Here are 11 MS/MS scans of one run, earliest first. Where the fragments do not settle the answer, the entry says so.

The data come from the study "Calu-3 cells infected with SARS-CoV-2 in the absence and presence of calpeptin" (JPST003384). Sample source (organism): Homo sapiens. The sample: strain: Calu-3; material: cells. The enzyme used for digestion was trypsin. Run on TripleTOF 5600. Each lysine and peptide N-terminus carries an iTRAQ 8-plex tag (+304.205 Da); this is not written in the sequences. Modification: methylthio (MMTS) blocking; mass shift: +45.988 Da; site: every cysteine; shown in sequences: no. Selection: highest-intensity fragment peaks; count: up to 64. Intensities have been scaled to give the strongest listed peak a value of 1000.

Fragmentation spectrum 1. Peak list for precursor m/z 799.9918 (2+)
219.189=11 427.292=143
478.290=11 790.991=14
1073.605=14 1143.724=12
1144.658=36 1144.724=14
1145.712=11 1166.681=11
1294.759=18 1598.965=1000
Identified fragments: no assignments
Likeliest peptide: no reliable match

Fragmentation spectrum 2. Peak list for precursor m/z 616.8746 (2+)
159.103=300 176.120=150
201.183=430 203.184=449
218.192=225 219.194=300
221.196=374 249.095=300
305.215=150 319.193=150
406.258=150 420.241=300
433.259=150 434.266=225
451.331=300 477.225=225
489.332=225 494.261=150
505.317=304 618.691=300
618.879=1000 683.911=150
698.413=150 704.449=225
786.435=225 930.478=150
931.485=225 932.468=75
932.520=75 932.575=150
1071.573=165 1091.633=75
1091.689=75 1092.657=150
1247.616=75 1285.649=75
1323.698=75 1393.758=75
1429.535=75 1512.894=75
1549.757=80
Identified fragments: no assignments
Likeliest peptide: not identified

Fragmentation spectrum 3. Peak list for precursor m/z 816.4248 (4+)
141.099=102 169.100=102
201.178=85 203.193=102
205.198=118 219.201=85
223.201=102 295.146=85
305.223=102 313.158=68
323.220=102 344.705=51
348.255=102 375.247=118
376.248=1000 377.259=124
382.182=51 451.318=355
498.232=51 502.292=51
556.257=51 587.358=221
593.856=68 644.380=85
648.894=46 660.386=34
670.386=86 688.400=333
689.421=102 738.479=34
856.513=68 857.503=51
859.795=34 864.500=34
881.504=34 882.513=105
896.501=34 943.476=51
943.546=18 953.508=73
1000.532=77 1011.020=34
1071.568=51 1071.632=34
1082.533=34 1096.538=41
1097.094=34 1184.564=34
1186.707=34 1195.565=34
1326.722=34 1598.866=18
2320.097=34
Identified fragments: no assignments
Likeliest peptide: none found

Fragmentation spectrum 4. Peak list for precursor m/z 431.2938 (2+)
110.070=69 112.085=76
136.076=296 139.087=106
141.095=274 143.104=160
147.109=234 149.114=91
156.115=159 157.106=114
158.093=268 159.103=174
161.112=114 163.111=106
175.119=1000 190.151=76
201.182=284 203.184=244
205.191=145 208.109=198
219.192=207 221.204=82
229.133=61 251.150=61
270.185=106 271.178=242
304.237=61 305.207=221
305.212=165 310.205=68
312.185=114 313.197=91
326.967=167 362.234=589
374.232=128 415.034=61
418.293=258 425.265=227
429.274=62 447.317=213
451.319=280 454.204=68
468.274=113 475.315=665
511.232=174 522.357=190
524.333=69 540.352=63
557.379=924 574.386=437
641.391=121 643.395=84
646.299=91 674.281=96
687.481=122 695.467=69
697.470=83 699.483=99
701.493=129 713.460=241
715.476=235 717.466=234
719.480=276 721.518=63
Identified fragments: no assignments
Likeliest peptide: no peptide assigned

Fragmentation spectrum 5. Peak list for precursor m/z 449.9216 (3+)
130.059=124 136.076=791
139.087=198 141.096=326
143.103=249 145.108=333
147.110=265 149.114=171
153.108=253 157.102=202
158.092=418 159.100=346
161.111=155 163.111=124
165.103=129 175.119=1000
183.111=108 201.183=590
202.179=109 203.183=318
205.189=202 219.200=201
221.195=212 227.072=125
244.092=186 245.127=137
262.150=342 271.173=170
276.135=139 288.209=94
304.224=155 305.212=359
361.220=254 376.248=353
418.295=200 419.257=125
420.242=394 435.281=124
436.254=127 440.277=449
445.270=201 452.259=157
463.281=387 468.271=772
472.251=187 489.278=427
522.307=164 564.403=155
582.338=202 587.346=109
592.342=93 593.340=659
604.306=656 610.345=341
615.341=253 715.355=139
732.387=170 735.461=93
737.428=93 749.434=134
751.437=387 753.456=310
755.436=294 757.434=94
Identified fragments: no assignments
Likeliest peptide: unknown

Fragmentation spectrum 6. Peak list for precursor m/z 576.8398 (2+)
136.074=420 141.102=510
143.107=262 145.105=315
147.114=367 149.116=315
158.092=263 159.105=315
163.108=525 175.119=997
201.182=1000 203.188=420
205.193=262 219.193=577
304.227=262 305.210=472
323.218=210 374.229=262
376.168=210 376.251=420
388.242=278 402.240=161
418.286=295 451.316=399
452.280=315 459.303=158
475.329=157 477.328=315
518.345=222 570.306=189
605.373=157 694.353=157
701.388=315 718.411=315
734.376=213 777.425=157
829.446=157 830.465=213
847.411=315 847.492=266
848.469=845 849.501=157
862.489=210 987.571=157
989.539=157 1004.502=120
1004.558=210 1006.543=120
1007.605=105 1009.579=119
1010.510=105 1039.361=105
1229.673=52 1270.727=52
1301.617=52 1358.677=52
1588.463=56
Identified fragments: no assignments
Likeliest peptide: none found

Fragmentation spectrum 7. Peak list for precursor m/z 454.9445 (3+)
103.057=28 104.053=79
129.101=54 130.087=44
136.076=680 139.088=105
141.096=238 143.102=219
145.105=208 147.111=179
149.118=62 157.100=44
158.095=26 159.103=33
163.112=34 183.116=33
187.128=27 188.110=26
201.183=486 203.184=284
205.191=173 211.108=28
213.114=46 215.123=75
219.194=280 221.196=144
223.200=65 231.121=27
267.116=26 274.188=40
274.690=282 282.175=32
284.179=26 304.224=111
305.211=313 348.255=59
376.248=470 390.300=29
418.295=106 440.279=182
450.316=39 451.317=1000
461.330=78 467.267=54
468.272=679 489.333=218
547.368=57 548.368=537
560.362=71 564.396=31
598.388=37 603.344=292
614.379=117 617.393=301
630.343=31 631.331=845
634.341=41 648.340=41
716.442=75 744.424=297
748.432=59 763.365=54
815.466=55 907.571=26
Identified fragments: no assignments
Likeliest peptide: not identified

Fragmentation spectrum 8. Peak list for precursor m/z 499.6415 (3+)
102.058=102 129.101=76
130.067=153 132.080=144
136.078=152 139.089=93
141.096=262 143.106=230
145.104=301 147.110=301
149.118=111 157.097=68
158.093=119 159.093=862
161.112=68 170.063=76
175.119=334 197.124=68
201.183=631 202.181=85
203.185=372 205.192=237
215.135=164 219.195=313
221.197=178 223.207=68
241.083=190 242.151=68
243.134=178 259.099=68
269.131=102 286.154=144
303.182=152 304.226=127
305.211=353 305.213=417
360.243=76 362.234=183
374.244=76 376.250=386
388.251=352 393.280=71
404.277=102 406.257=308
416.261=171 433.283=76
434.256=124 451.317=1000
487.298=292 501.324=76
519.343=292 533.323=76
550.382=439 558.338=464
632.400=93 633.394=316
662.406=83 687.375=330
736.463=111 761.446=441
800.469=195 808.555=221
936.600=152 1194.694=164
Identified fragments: y1 (451.317), y2 (550.382), y3 (736.463), b1 (406.257), b2 (519.343), b3 (633.394), b4 (761.446), b2-H2O (501.324), W immonium (159.093), intact tag (305.211)
Likeliest peptide: TINQWVK
Probability correct: 90%

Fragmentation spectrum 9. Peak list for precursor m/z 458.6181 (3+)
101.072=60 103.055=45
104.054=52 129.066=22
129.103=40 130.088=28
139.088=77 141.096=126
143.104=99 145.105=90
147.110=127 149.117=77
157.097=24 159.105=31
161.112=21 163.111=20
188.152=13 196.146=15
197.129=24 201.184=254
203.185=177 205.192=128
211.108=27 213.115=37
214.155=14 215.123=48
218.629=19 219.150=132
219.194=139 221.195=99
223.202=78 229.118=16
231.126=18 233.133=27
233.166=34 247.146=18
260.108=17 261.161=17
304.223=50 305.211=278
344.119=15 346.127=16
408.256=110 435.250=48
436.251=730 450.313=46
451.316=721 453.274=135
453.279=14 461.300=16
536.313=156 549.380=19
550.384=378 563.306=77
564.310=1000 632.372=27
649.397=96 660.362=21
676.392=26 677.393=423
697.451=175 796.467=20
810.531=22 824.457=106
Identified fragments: no assignments
Likeliest peptide: unknown

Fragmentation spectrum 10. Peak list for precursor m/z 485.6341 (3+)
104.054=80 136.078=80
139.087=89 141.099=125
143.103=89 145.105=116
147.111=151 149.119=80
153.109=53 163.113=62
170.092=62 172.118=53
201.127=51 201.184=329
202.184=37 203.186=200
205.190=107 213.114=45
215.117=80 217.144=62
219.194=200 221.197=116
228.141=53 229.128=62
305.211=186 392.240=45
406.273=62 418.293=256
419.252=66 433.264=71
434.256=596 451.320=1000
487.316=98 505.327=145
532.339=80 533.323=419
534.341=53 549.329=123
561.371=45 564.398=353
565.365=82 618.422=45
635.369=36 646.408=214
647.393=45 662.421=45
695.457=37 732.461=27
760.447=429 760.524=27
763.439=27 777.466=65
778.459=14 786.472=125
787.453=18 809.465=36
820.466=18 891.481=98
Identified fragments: y1 (451.320), y2 (564.398), b1 (434.256), b2 (533.323), b3 (646.408), b4 (760.447), b5 (891.481), a2 (505.327), a3 (618.422), M immonium (104.054), intact tag (305.211)
Likeliest peptide: EVLNMLK
Probability correct: 90%

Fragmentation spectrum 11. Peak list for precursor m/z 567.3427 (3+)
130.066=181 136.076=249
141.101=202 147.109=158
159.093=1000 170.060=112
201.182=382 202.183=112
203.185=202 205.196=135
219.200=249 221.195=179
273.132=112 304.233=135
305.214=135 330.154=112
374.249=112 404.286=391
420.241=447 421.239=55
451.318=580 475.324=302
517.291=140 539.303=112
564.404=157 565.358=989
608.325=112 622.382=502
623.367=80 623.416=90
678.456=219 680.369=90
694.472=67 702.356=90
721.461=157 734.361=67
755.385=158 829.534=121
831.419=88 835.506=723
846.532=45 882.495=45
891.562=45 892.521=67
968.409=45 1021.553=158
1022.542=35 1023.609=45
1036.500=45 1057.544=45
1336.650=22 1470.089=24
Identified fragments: no assignments
Likeliest peptide: no confident match